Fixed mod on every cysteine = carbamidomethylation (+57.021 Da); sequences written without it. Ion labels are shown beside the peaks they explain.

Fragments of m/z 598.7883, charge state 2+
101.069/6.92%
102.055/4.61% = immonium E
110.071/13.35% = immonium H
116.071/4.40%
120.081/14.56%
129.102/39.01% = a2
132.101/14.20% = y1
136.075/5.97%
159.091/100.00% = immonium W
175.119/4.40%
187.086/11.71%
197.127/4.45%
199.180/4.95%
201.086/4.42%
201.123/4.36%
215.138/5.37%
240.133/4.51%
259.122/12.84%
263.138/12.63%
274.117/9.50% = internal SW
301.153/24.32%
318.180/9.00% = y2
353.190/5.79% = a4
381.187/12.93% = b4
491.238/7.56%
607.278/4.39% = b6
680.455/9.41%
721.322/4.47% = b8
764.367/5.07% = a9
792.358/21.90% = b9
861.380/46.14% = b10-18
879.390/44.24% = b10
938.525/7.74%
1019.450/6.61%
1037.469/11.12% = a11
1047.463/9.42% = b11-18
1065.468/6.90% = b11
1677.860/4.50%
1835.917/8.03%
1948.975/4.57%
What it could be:
#1 VGSHPEGGASWL, 99%
Share of listed intensity explained: 68%; Order not shown by the fragments: V1-H4, P5-E6

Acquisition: The specimen is from Mus musculus. The analysis was done without digesting the sample with a protease. Instrument: Q Exactive.